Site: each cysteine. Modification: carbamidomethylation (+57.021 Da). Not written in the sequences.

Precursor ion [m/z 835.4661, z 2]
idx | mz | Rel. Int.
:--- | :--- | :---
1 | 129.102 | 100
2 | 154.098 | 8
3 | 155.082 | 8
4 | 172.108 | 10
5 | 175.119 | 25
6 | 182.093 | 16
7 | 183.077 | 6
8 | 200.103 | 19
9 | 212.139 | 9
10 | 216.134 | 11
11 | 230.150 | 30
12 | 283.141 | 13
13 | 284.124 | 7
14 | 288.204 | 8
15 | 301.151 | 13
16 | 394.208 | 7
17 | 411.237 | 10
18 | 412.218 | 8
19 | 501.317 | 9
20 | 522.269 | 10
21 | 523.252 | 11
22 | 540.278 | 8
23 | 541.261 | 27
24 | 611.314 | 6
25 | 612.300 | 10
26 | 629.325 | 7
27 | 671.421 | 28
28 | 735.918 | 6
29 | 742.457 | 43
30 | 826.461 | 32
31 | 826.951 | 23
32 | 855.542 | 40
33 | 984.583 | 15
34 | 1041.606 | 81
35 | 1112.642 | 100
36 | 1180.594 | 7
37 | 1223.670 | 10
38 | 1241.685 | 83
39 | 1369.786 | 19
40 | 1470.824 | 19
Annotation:
175.119: y1
288.204: y2
501.317: y4
671.421: y6
742.457: y7
855.542: y8
984.583: y9
1041.606: y10
1112.642: y11
1241.685: y12
1369.786: y13
1470.824: y14
735.918: y14++
200.103: b2
301.151: b3
629.325: b6
1223.670: y12-H2O
182.093: b2-H2O
183.077: b2-NH3
283.141: b3-H2O
284.124: b3-NH3
411.237: b4-H2O
412.218: b4-NH3
540.278: b5-H2O
541.261: b5-NH3
611.314: b6-H2O
612.300: b6-NH3
172.108: a2
826.461: precursor-H2O++
826.951: precursor-NH3++
212.139: int TK-H2O
230.150: int TK
First choice: QATKEAGEIAGLNVLR
Estimated probability: 0.99
Modified residues: none; Bonds covered: 12 of 15; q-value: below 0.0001; Measured neutral mass: 1668.918 Da

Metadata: Sample source (organism): Microbacterium sp. Experimental condition: strain: HG3. Digestion enzyme: trypsin. Data acquired on Q Exactive HF.